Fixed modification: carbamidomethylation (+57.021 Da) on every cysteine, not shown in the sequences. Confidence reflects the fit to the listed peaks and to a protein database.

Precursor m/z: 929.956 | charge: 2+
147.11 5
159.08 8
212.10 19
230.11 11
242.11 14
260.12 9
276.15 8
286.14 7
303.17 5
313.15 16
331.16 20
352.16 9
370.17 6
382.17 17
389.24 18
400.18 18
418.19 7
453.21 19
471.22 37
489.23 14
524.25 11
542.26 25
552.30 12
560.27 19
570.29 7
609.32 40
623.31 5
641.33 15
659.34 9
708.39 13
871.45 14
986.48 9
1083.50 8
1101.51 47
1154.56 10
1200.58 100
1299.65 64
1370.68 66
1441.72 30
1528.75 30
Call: ASATSAAVVS[Formyl]DYVGYLEK (0.90)
Molecular formula: C82H127N19O30; Theoretical neutral mass: 1857.8996 Da; Order taken from the database: A1-S2
Peak labels:
m/z 147.11: y1
m/z 276.15: y2
m/z 389.24: y3
m/z 552.30: y4
m/z 609.32: y5
m/z 708.39: y6
m/z 871.45: y7
m/z 986.48: y8
m/z 1101.51: y9
m/z 1200.58: y10
m/z 1299.65: y11
m/z 1370.68: y12
m/z 1441.72: y13
m/z 1528.75: y14
m/z 159.08: b2
m/z 230.11: b3
m/z 331.16: b4
m/z 418.19: b5
m/z 489.23: b6
m/z 560.27: b7
m/z 659.34: b8
m/z 1083.50: y9-H2O
m/z 212.10: b3-H2O
m/z 313.15: b4-H2O
m/z 400.18: b5-H2O
m/z 471.22: b6-H2O
m/z 542.26: b7-H2O
m/z 641.33: b8-H2O
m/z 303.17: a4
m/z 242.11: int. SAT-H2O
m/z 260.12: int. SAT

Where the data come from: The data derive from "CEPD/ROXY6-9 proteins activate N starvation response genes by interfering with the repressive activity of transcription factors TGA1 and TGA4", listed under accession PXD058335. The sample is from Arabidopsis thaliana. Digest: trypsin. Mass spectrometer used: Q Exactive HF. Peaks come from MaxQuant's processed lists, in which most multiply charged fragments are given as 1+.